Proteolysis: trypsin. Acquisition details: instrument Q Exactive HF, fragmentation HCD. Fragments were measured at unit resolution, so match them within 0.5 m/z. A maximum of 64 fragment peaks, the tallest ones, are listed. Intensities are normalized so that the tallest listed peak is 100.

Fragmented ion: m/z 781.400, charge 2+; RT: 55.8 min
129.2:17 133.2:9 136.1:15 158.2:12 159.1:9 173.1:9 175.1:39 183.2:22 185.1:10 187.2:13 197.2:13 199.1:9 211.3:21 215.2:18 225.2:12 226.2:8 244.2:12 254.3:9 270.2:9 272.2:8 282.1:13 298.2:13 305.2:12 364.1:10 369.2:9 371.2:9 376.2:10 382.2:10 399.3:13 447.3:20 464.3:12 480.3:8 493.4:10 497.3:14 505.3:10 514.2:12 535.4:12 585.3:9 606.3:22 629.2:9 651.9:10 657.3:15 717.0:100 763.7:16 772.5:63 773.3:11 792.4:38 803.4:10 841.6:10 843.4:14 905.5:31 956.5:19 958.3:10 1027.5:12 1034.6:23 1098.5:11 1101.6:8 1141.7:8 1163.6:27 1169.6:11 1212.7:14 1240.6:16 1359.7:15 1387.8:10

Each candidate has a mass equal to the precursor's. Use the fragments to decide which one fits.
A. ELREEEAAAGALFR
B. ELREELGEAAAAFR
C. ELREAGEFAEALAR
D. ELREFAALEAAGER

Which one? B, ELREELGEAAAAFR. Looking at matched b and y ions, we get 10 for A, 19 for B, 6 for C and 6 for D.

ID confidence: 0.99
Annotated peaks: 175.1 = y1 | 215.2 = a2 | 225.2 = b2-H2O | 305.2 = y2-NH3 | 371.2 = a3 | 376.2 = y3-NH3 | 382.2 = b3-NH3 | 399.3 = b3 | 447.3 = y4-NH3 | 464.3 = y4 | 535.4 = y5 | 606.3 = y6 | 657.3 = b5 | 717.0 = y13^2+ | 772.5 = parent-H2O^2+ | 792.4 = y8 | 905.5 = y9 | 956.5 = b8 | 1027.5 = b9 | 1034.6 = y10 | 1098.5 = b10 | 1163.6 = y11 | 1169.6 = b11 | 1212.7 = a12 | 1240.6 = b12 | 1359.7 = a13 | 1387.8 = b13